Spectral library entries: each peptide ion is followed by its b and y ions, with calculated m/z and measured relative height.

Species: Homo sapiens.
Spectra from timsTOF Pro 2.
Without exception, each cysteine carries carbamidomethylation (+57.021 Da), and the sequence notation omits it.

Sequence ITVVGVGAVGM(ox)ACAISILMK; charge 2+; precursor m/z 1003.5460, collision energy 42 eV
(697.424 | 100) b8
(796.493 | 74) b9
(775.475 | 67) y7
(1309.668 | 64) y12
(935.505 | 61) y8
(1006.542 | 54) y9
(413.276 | 44) b4
(1536.795 | 36) y15
(591.353 | 34) y5
(1593.816 | 32) y16
(569.366 | 29) b6
(853.514 | 29) b10
(1437.726 | 27) y14
(1210.599 | 24) y11
(1153.578 | 22) y10
(1071.587 | 19) b12

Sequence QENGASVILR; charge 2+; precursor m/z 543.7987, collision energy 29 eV
(958.532 | 100) y9
(372.151 | 97) b3
(500.355 | 97) y4
(587.388 | 95) y5
(715.446 | 68) y7
(829.489 | 64) y8
(401.287 | 57) y3
(429.173 | 57) b4
(658.425 | 50) y6

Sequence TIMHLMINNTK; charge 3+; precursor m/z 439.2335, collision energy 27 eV
(589.330 | 100) y5
(485.761 | 89) y8 2+
(596.323 | 68) b5
(720.371 | 61) y6
(476.246 | 56) y4
(833.455 | 45) y7
(840.447 | 42) b7
(362.203 | 35) y3
(970.514 | 26) y8

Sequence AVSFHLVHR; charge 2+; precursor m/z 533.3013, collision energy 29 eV
(661.389 | 100) y5
(524.330 | 98) y4
(411.246 | 80) y3
(895.490 | 55) y7
(312.178 | 52) y2
(542.272 | 45) b5
(754.425 | 42) b7
(655.356 | 41) b6
(808.458 | 35) y6
(891.484 | 34) b8

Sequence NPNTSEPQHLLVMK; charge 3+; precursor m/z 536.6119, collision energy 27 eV
(483.284 | 100) y8 2+
(747.393 | 82) y13 2+
(698.866 | 74) y12 2+
(547.805 | 73) y9 2+
(591.321 | 64) y10 2+
(278.153 | 62) y2
(514.226 | 61) b5
(616.307 | 61) b11 2+
(665.841 | 60) b12 2+
(377.222 | 59) y3
(370.728 | 58) y6 2+
(740.449 | 52) y6
(1231.607 | 50) b11
(603.390 | 49) y5
(868.380 | 47) b8
(965.560 | 45) y8
(740.321 | 39) b7
(868.507 | 36) y7
(490.306 | 35) y4
(643.268 | 34) b6
(641.845 | 31) y11 2+

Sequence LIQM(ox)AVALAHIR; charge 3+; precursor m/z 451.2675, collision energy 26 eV
(288.203 | 100) y2
(680.420 | 58) y6
(425.262 | 52) y3
(850.526 | 39) y8
(619.856 | 38) y11 2+
(573.307 | 34) b5
(779.489 | 23) y7
(496.299 | 21) y4
(609.383 | 19) y5
(425.767 | 7) y8 2+
(340.714 | 3) y6 2+

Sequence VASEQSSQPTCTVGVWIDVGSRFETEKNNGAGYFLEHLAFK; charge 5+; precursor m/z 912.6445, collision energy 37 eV
(387.187 | 100) b4
(914.421 | 85) b9
(733.875 | 81) y13 2+
(817.369 | 68) b8
(1175.500 | 57) b11
(294.181 | 50) y2
(1432.637 | 35) b14
(1258.122 | 24) y22 2+
(515.246 | 19) b5
(1015.469 | 11) b10
(1276.547 | 6) b12

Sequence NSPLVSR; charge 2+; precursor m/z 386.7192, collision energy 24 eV
(571.356 | 100) y5
(474.303 | 46) y4
(361.219 | 35) y3
(262.151 | 11) y2
(598.320 | 8) b6

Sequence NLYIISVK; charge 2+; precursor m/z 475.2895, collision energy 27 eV
(722.445 | 100) y6
(559.381 | 59) y5
(446.297 | 54) y4
(391.198 | 31) b3
(835.529 | 30) y7
(228.134 | 28) b2
(333.213 | 26) y3

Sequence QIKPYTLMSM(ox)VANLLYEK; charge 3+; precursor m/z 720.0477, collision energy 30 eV
(894.949 | 100) y15 2+
(439.219 | 95) y3
(1062.565 | 63) b9
(657.825 | 60) y11 2+
(425.737 | 58) y7 2+
(605.304 | 58) b10 2+
(747.378 | 55) b13 2+
(846.423 | 54) y14 2+
(548.789 | 51) y9 2+
(958.997 | 48) y16 2+
(844.493 | 47) b7
(850.467 | 43) y7
(370.245 | 43) b3
(779.430 | 43) y6
(1314.643 | 42) y11
(975.533 | 39) b8
(1183.603 | 37) y10
(949.535 | 36) y8
(1096.571 | 27) y9
(714.367 | 25) y12 2+
(552.303 | 23) y4

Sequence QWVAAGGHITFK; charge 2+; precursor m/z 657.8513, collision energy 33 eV
(759.415 | 100) y7
(315.145 | 99) b2
(901.489 | 91) y9
(645.372 | 79) y5
(670.331 | 79) b7
(1000.557 | 78) y10
(807.390 | 77) b8
(613.309 | 67) b6
(414.214 | 58) b3
(702.393 | 58) y6
(830.452 | 56) y8
(508.313 | 52) y4
(920.474 | 50) b9
(485.251 | 38) b4

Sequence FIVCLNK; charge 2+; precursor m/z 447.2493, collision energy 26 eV
(633.339 | 100) y5
(633.343 | 61) b5
(374.240 | 58) y3
(746.423 | 51) y6
(534.270 | 50) y4
(261.160 | 40) b2